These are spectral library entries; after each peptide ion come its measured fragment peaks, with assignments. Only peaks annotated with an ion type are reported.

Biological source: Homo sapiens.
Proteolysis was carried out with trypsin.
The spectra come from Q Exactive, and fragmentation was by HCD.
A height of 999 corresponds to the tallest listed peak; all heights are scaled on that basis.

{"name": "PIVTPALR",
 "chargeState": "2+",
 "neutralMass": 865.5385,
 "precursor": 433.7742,
 "ions": [[112.0869, 35, "Imm-R-NH3"], [141.1017, 48, "internal PA-CO"], [157.1332, 17, "internal AL-CO"], [158.0926, 67, "y_1-NH3"], [169.0964, 113, "internal PA"], [173.1275, 19, "internal VT-CO"], [175.1184, 283, "y_1"], [183.1485, 999, "a_2"], [185.1275, 20, "internal AL"], [185.1634, 35, "internal IV-CO"], [201.1228, 47, "internal VT"], [211.1433, 542, "b_2"], [213.1586, 28, "internal IV"], [270.1436, 31, "internal TPA"], [271.1766, 49, "y_2-NH3"], [282.1809, 31, "internal PAL"], [288.1995, 27, "y_2"], [310.2114, 108, "b_3"], [393.2457, 18, "b_4-H2O"], [411.2567, 39, "b_4"], [439.2649, 100, "y_4-NH3"], [456.2906, 250, "y_4"], [557.3383, 303, "y_5"], [638.3927, 29, "y_6-H2O"], [656.4063, 976, "y_6"], [769.4903, 212, "y_7"]]}
Reliability: very high, 99%

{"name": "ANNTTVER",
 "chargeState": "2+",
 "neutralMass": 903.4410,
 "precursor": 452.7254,
 "ions": [[112.0865, 52, "Imm-R-NH3"], [158.0918, 230, "a_2"], [169.0601, 488, "b_2-NH3"], [170.0613, 45, "b_2-NH3 isotope"], [173.1277, 120, "internal TV-CO"], [175.1183, 671, "y_1"], [186.0865, 743, "b_2"], [201.1217, 78, "internal TV"], [216.0970, 126, "internal NT"], [229.0921, 72, "internal NN"], [229.1178, 52, "internal VE"], [283.1024, 111, "b_3-NH3"], [286.1492, 61, "y_2-H2O"], [287.1332, 119, "y_2-NH3"], [300.1289, 101, "b_3"], [304.1601, 329, "y_2"], [351.1799, 92, "y_6-H2O²⁺"], [351.6768, 69, "y_6-NH3²⁺"], [360.1866, 51, "y_6²⁺"], [384.1490, 48, "b_4-NH3"], [401.1772, 87, "b_4"], [403.2282, 474, "y_3"], [408.2010, 56, "y_7-H2O²⁺"], [408.6960, 84, "y_7-NH3²⁺"], [417.2068, 94, "y_7²⁺"], [443.7203, 309, "precursor-H2O²⁺"], [444.2141, 355, "precursor-NH3²⁺"], [504.2753, 812, "y_4"], [587.3116, 65, "y_5-H2O"], [605.3228, 562, "y_5"], [701.3550, 121, "y_6-H2O"], [702.3408, 220, "y_6-NH3"], [719.3652, 999, "y_6"], [816.3835, 66, "y_7-NH3"], [833.4075, 56, "y_7"]]}
Reliability: very high, 99%

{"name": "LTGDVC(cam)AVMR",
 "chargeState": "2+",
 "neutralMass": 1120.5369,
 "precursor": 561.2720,
 "ions": [[112.0864, 36, "Imm-R-NH3"], [131.0809, 45, "internal TG-CO"], [133.0426, 90, "Imm-C(cam)"], [141.0654, 33, "internal TG-H2O"], [143.1162, 85, "internal AV-CO"], [158.0918, 78, "y_1-NH3"], [159.0760, 79, "internal TG"], [171.1122, 60, "internal AV"], [175.1183, 343, "y_1"], [187.1434, 527, "a_2"], [197.1276, 77, "b_2-H2O"], [204.0796, 63, "internal C(cam)A-CO"], [215.1382, 379, "b_2"], [232.0744, 107, "internal C(cam)A"], [254.1487, 65, "b_3-H2O"], [260.1053, 46, "internal VC(cam)"], [272.1252, 36, "internal GDV"], [274.1024, 209, "internal TGD"], [289.1306, 83, "y_2-NH3"], [306.1585, 120, "y_2"], [331.1429, 130, "internal VC(cam)A"], [373.1708, 44, "internal TGDV"], [387.1859, 88, "b_4"], [388.1961, 34, "y_3-NH3"], [405.2269, 76, "y_3"], [458.2597, 34, "a_5"], [476.2637, 179, "y_4"], [486.2550, 40, "b_5"], [504.7320, 135, "y_9²⁺"], [552.2681, 153, "precursor-H2O²⁺"], [636.2933, 518, "y_5"], [735.3622, 364, "y_6"], [850.3881, 130, "y_7"], [907.4089, 999, "y_8"], [990.4442, 30, "y_9-H2O"], [1008.4558, 337, "y_9"]]}
Reliability: very high, 99%